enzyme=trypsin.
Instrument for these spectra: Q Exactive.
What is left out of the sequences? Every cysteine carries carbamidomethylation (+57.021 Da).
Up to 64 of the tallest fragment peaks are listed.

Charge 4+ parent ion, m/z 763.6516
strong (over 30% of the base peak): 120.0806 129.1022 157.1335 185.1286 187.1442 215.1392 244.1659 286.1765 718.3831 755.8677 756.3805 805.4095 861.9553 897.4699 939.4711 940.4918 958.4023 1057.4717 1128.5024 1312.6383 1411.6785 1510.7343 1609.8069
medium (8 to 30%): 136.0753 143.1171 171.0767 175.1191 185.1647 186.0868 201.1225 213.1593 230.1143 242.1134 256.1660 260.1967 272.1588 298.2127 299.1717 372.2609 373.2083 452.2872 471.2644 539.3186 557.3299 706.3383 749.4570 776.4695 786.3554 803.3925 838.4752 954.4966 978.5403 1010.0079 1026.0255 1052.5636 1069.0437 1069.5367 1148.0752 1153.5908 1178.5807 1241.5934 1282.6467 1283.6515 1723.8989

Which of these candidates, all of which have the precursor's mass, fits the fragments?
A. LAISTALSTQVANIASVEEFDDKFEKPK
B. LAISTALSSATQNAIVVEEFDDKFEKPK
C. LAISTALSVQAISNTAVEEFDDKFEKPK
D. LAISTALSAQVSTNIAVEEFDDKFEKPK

Option B: LAISTALSSATQNAIVVEEFDDKFEKPK.

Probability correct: 99%
Peak labels: {"244.1659": "y2", "372.2609": "y3", "776.4695": "y6", "1153.5908": "y9", "1282.6467": "y10", "1411.6785": "y11", "706.3383": "y11^2", "1510.7343": "y12", "755.8677": "y12^2", "1609.8069": "y13", "805.4095": "y13^2", "861.9553": "y14^2", "897.4699": "y15^2", "954.4966": "y16^2", "1069.0437": "y18^2", "1148.0752": "y20^2", "1283.6515": "y23^2", "185.1286": "b2", "298.2127": "b3", "557.3299": "b6", "129.1022": "y1-18", "1010.0079": "y17-17^2", "539.3186": "b6-18", "157.1335": "a2", "185.1647": "int IV-28", "186.0868": "int NA", "201.1225": "int IS", "213.1593": "int IV", "230.1143": "int TQ", "272.1588": "int AIS", "286.1765": "int TAL", "299.1717": "int NAI", "373.2083": "int AIST", "120.0806": "imm F", "1069.5367": "y18^2 iso1"}